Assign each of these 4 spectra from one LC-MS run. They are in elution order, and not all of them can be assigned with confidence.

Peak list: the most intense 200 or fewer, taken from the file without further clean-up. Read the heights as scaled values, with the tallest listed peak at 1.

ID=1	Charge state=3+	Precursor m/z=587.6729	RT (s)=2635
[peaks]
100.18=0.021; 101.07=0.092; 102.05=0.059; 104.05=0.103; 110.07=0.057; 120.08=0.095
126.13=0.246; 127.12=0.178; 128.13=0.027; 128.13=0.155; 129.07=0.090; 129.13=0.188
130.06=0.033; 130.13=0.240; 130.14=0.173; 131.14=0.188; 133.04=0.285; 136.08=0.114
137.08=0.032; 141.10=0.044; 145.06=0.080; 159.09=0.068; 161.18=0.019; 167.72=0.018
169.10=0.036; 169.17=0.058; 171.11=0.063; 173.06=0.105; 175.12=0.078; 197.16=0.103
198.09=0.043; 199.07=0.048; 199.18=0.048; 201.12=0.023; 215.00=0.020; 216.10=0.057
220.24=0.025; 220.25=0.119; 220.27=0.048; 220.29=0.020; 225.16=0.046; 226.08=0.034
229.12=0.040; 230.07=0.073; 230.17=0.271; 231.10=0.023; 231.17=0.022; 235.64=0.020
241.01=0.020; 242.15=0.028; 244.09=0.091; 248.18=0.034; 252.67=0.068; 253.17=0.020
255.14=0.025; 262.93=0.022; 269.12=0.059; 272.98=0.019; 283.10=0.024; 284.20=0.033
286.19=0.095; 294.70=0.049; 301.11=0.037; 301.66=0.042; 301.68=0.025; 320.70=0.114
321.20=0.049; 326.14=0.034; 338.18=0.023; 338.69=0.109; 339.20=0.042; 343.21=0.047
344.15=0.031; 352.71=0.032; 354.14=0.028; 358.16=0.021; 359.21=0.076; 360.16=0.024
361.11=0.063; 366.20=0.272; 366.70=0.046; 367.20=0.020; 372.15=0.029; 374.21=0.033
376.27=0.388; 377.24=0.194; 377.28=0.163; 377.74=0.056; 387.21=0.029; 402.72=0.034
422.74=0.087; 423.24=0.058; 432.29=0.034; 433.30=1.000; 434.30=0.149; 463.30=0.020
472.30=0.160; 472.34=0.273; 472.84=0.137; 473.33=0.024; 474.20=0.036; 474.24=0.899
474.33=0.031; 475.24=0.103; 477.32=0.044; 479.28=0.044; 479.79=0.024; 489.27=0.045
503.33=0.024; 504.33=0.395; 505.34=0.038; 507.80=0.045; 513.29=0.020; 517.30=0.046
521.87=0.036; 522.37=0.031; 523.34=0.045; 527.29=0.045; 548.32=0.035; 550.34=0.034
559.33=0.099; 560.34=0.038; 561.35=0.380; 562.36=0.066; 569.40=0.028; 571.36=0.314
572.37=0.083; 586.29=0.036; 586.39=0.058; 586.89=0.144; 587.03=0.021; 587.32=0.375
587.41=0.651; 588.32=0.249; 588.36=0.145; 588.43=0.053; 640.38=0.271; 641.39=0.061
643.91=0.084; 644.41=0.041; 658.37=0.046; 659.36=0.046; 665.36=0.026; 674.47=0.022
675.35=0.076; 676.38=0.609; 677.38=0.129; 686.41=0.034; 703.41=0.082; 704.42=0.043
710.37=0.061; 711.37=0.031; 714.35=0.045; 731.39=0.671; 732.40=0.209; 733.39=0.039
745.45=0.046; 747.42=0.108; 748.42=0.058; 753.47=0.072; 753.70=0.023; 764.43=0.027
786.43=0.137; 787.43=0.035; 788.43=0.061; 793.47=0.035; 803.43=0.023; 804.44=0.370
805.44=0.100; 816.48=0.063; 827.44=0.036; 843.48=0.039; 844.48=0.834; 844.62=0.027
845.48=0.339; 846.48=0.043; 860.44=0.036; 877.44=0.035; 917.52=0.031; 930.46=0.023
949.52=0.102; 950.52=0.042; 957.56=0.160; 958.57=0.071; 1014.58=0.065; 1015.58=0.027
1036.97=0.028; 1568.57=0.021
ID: [TMT6plex]-EIVC[Carbamidomethyl]LIGAN[Deamidated]GAGK[TMT6plex] (99%)
Modifications: a TMT 6/10/11-plex tag on the N-terminus, carbamidomethylation on C4, deamidation on N9 and a TMT 6/10/11-plex tag on K13
Molecular formula: C71[13C]8H135N17[15N]2O23S
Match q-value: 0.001
Annotated peaks: 101.07 = internal GA-28, 102.05 = imm(E), 126.13 = reporter ion, 127.12 = reporter ion, 128.13 = reporter ion, 128.13 = reporter ion, 129.07 = internal GA, 129.13 = reporter ion, 130.13 = reporter ion, 130.14 = reporter ion, 131.14 = reporter ion, 133.04 = imm(C(cam)), 145.06 = internal N[Deamidated]G-28, 171.11 = internal IG, 173.06 = internal N[Deamidated]G, 230.17 = tag ion, 231.17 = tag ion iso1, 242.15 = internal IGA, 244.09 = internal GAN[Deamidated], 252.67 = y3^2+, 253.17 = y3^2+ iso1, 284.20 = internal LIG, 301.11 = internal GAN[Deamidated]G, 338.69 = y5^2+, 339.20 = y5^2+ iso1, 359.21 = b1, 374.21 = y6^2+, 376.27 = y1, 377.28 = y1 iso1, 387.21 = internal C[Carbamidomethyl]LI, 402.72 = y7^2+, 433.30 = y2, 434.30 = y2 iso1, 472.30 = b2, 504.33 = y3, 505.34 = y3 iso1, 561.35 = y4, 562.36 = y4 iso1, 571.36 = b3, 572.37 = b3 iso1, 659.36 = y5-17, 676.38 = y5, 677.38 = y5 iso1, 731.39 = b4, 732.40 = b4 iso1, 747.42 = y6, 748.42 = y6 iso1, 804.44 = y7, 805.44 = y7 iso1, 816.48 = a5, 844.48 = b5, 845.48 = b5 iso1, 846.48 = b5 iso2, 917.52 = y8, 957.56 = b6, 958.57 = b6 iso1, 1014.58 = b7, 1015.58 = b7 iso1

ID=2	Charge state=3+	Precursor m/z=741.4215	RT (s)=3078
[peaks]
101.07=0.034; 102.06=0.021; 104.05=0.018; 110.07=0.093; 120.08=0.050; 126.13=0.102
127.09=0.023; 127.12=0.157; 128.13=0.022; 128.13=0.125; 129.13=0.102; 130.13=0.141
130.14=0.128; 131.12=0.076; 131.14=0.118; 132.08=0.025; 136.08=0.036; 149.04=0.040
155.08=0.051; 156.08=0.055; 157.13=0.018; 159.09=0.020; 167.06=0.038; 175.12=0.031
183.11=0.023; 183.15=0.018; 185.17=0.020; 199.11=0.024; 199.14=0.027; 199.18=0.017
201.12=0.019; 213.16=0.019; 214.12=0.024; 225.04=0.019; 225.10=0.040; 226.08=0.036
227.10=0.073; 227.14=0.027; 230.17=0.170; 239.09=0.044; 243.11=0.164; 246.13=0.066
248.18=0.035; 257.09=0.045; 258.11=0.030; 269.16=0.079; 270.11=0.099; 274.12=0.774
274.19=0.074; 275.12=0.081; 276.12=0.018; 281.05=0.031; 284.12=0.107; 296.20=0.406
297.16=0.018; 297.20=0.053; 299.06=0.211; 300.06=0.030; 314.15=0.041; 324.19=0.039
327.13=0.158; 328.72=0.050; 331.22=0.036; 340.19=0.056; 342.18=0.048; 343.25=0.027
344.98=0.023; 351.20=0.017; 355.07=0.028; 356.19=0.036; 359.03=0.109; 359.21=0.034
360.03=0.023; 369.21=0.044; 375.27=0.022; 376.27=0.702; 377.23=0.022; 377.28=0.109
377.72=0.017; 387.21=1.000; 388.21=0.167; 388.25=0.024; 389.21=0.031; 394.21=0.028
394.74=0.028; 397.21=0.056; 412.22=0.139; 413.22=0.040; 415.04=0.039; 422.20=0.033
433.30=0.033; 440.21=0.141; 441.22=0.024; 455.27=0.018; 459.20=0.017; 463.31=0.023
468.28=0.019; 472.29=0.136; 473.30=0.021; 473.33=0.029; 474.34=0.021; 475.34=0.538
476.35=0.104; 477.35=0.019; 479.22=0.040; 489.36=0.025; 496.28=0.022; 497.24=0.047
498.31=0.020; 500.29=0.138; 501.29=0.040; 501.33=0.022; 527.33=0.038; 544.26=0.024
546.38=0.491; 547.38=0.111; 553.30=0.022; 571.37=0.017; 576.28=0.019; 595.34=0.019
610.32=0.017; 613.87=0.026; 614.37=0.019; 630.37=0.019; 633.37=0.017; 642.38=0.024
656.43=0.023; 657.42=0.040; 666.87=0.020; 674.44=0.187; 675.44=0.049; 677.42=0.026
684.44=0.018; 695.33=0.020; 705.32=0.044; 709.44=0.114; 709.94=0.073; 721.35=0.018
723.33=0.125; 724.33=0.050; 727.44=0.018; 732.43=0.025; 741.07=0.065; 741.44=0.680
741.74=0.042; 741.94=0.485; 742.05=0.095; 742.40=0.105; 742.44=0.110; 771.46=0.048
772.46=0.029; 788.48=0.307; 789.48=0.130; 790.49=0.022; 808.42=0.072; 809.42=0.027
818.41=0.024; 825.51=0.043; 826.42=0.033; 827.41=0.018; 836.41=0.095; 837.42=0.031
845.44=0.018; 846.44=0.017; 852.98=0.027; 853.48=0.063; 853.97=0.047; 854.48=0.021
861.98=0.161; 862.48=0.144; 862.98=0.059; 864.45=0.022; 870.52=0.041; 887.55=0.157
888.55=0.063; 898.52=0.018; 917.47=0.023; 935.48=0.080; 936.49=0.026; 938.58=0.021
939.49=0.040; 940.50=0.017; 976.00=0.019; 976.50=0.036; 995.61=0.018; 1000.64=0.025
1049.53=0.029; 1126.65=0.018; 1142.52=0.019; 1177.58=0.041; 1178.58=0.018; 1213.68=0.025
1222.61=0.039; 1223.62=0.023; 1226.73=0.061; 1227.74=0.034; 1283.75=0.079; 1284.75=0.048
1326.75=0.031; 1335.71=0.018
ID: LC[Carbamidomethyl]LIPGDGIGPEIVNQAVK[TMT6plex] (99%)
Modifications: carbamidomethylation on C2 and a TMT 6/10/11-plex tag on K19
Molecular formula: C96[13C]4H169N24[15N]O29S
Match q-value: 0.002
Annotated peaks: 101.07 = imm(Q), 102.06 = imm(E), 126.13 = reporter ion, 127.09 = internal PG-28, 127.12 = reporter ion, 128.13 = reporter ion, 128.13 = reporter ion, 129.13 = reporter ion, 130.13 = reporter ion, 130.14 = reporter ion, 131.14 = reporter ion, 155.08 = internal PG, 185.17 = internal IV-28, 199.11 = internal PE-28, 213.16 = internal IV, 214.12 = internal VN, 227.10 = internal PE, 230.17 = tag ion, 243.11 = internal NQ, 246.13 = a2, 270.11 = internal PGD, 274.12 = b2, 275.12 = b2 iso1, 284.12 = internal GPE, 314.15 = internal NQA, 327.13 = internal PGDG, 340.19 = internal PEI, 342.18 = internal VNQ, 359.21 = a3, 376.27 = y1, 377.28 = y1 iso1, 387.21 = b3, 388.21 = b3 iso1, 394.74 = y5^2+, 397.21 = internal IGPE, 440.21 = internal PGDGI, 441.22 = internal PGDGI iso1, 472.29 = a4, 473.30 = a4 iso1, 475.34 = y2, 476.35 = y2 iso1, 477.35 = y2 iso2, 497.24 = internal PGDGIG, 500.29 = b4, 501.29 = b4 iso1, 546.38 = y3, 547.38 = y3 iso1, 553.30 = internal PEIVN, 613.87 = y9^2+, 614.37 = y9^2+ iso1, 633.37 = y10-18^2+, 642.38 = y10^2+, 656.43 = y4-18, 657.42 = y4-17, 674.44 = y4, 675.44 = y4 iso1, 771.46 = y5-17, 772.46 = y5-17 iso1, 788.48 = y5, 789.48 = y5 iso1, 790.49 = y5 iso2, 826.42 = b8, 827.41 = b8 iso1, 852.98 = y15-18^2+, 853.48 = y15-17^2+, 853.97 = y15-17^2+ iso1, 854.48 = y15-17^2+ iso2, 861.98 = y15^2+, 862.48 = y15^2+ iso1, 862.98 = y15^2+ iso2, 870.52 = y6-17, 887.55 = y6, 888.55 = y6 iso1, 939.49 = b9, 940.50 = b9 iso1, 1000.64 = y7, 1222.61 = b12, 1223.62 = b12 iso1, 1226.73 = y9, 1227.74 = y9 iso1, 1283.75 = y10, 1284.75 = y10 iso1, 1335.71 = b13

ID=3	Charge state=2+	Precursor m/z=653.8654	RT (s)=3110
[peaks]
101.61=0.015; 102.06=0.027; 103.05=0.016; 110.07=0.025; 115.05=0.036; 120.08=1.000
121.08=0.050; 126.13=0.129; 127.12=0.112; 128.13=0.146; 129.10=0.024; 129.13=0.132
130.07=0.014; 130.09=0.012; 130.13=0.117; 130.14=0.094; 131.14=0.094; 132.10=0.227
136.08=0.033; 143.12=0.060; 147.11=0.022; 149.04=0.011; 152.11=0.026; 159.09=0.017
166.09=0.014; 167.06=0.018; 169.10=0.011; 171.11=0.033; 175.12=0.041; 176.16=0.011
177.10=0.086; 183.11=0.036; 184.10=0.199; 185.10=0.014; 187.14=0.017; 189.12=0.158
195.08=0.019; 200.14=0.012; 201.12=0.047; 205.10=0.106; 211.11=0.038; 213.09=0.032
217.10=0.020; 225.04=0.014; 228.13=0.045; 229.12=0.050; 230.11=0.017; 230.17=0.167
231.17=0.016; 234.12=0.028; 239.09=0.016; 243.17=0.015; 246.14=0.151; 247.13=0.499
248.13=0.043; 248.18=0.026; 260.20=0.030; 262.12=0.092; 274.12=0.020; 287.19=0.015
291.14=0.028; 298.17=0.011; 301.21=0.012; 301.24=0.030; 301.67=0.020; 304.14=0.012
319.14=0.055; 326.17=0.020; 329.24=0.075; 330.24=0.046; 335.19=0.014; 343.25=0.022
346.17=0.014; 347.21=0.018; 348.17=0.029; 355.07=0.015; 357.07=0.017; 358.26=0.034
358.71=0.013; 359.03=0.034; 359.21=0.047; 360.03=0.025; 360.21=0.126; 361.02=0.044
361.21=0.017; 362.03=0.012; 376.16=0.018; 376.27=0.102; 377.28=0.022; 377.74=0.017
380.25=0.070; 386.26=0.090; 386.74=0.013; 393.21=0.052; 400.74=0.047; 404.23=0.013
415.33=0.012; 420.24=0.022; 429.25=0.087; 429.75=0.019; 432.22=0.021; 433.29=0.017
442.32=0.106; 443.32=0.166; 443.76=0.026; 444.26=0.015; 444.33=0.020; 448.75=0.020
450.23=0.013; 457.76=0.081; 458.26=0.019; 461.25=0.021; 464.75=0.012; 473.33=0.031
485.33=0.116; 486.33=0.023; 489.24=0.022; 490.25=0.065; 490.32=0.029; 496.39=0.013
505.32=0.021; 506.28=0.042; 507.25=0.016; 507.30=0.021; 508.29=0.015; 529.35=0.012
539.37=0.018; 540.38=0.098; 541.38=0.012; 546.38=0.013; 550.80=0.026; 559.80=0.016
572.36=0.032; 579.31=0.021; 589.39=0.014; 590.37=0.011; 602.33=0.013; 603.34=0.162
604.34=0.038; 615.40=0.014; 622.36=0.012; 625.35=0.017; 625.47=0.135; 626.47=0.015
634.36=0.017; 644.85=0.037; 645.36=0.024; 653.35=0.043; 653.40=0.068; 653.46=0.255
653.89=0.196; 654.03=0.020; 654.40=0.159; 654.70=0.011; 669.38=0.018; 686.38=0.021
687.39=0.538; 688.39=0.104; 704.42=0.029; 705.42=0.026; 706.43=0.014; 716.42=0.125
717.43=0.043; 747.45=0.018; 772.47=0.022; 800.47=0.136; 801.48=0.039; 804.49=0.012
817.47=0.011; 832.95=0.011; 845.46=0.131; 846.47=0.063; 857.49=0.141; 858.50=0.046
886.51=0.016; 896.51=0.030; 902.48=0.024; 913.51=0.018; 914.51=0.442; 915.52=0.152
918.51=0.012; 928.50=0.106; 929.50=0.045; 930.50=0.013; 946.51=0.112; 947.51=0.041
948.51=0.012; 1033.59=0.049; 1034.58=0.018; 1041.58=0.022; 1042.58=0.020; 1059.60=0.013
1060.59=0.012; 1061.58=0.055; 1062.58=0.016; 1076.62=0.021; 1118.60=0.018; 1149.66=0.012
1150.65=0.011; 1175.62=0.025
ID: [TMT6plex]-GVVSDIGGFGGL (99%)
Modifications: a TMT 6/10/11-plex tag on the N-terminus
Molecular formula: C56[13C]4H96N13[15N]O18
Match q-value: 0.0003
Termini: one end was not made by the enzyme
Annotated peaks: 115.05 = internal GG, 120.08 = imm(F), 121.08 = imm(F) iso1, 126.13 = reporter ion, 127.12 = reporter ion, 128.13 = reporter ion, 129.13 = reporter ion, 130.13 = reporter ion, 130.14 = reporter ion, 131.14 = reporter ion, 132.10 = y1, 171.11 = y2-18, 177.10 = internal GF-28, 189.12 = y2, 201.12 = internal DI-28, 205.10 = internal GF, 228.13 = y3-18, 229.12 = internal DI, 230.17 = tag ion, 231.17 = tag ion iso1, 246.14 = y3, 262.12 = internal GGF, 287.19 = b1, 319.14 = internal GGFG, 358.26 = a2, 386.26 = b2, 393.21 = y4, 450.23 = y5, 485.33 = b3, 486.33 = b3 iso1, 507.25 = y6, 572.36 = b4, 644.85 = p-18^2+, 645.36 = p-18^2+ iso1, 669.38 = b5-18, 687.39 = b5, 688.39 = b5 iso1, 772.47 = a6, 800.47 = b6, 801.48 = b6 iso1, 857.49 = b7, 858.50 = b7 iso1, 886.51 = a8, 896.51 = b8-18, 914.51 = b8, 915.52 = b8 iso1, 1033.59 = a9, 1061.58 = b9, 1062.58 = b9 iso1, 1118.60 = b10, 1175.62 = b11

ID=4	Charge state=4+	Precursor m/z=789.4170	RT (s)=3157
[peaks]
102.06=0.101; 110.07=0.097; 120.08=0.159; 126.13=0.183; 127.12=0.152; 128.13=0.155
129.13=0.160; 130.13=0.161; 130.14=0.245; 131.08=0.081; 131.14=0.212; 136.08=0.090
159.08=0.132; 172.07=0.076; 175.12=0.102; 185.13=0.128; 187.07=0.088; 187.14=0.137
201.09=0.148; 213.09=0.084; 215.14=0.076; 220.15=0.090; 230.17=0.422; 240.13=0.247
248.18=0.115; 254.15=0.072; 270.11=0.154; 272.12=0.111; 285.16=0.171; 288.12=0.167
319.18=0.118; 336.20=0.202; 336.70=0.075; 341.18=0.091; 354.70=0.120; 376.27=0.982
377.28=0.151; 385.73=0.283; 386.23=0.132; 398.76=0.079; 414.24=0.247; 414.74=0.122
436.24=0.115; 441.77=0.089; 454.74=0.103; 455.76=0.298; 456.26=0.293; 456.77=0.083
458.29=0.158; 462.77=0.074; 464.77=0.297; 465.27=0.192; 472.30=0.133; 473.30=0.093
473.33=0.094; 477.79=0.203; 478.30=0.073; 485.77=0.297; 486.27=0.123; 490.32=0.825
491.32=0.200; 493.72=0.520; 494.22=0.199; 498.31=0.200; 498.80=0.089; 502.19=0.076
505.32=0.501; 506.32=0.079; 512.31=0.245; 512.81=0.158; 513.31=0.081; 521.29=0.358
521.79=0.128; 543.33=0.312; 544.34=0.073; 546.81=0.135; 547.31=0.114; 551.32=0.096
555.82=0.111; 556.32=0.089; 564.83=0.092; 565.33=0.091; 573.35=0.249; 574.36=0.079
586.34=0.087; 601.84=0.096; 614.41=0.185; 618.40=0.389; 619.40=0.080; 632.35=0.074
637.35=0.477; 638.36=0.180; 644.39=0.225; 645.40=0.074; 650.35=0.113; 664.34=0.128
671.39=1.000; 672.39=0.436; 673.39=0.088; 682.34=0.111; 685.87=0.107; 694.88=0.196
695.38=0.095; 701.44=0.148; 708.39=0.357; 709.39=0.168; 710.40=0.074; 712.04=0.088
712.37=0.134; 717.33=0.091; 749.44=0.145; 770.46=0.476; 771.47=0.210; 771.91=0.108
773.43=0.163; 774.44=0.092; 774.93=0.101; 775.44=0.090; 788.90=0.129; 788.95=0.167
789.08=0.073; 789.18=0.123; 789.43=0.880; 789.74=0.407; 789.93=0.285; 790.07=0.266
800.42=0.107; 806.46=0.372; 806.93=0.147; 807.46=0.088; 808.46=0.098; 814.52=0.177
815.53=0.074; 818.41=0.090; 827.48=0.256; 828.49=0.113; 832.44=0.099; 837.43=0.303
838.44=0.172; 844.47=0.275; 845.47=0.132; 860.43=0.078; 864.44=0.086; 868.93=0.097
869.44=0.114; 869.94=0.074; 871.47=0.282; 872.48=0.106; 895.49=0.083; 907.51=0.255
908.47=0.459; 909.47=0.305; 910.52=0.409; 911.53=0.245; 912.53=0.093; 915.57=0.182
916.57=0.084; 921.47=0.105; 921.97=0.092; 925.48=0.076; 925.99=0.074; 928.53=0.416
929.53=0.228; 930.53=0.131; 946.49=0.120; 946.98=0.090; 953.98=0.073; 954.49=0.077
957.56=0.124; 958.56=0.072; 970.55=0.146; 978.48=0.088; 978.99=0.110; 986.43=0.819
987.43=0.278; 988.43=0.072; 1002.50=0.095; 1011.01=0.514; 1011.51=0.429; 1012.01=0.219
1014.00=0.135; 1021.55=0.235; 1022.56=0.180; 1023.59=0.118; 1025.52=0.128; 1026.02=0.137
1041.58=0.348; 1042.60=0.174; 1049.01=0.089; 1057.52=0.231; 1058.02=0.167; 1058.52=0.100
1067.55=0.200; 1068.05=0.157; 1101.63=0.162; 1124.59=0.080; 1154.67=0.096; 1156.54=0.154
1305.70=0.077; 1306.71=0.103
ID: unidentified

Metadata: Source organism: Oceanidesulfovibrio marinus. The proteins were cleaved with trypsin. The peptide ions were fragmented by HCD; the mass spectrometer was Q Exactive Plus.